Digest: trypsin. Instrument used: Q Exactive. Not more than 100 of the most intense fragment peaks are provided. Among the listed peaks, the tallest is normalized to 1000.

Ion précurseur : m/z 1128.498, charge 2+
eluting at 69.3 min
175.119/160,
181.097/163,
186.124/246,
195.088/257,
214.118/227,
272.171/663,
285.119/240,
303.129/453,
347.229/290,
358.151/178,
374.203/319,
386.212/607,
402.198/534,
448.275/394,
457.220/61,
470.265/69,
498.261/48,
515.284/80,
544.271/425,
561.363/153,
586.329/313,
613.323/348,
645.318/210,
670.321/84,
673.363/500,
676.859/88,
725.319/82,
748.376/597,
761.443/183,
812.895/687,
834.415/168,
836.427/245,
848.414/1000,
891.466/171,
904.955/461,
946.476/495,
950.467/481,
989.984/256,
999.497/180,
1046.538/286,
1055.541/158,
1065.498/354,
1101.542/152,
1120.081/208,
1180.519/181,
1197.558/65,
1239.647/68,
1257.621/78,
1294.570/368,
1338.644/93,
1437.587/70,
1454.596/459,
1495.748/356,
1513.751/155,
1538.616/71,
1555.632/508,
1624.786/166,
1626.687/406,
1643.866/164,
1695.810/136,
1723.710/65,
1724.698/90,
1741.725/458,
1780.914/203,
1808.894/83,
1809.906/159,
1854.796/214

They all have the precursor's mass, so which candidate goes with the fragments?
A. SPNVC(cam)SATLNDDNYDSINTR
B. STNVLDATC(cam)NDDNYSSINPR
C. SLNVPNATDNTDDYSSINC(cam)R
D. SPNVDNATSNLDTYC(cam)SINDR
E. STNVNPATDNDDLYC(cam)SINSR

(B)
Matched ions (b and y): 1 for A, 18 for B, 1 for C, 1 for D and 4 for E.

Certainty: 99%
Assignments: {"y(1)": 175.119, "internal NV-CO": 186.124, "internal NV": 214.118, "y(2)": 272.171, "b(3)-H2O": 285.119, "b(3)": 303.129, "a(4)": 374.203, "y(3)": 386.212, "b(4)": 402.198, "b(5)-NH3": 498.261, "b(5)": 515.284, "y(5)": 586.329, "y(6)": 673.363, "y(7)": 836.427, "y(8)": 950.467, "y(9)": 1065.498, "y(10)": 1180.519, "y(11)": 1294.570, "y(12)-NH3": 1437.587, "y(12)": 1454.596, "y(13)-NH3": 1538.616, "y(13)": 1555.632, "y(14)": 1626.687, "y(15)-H2O": 1723.710, "y(15)-NH3": 1724.698, "y(15)": 1741.725, "y(16)": 1854.796}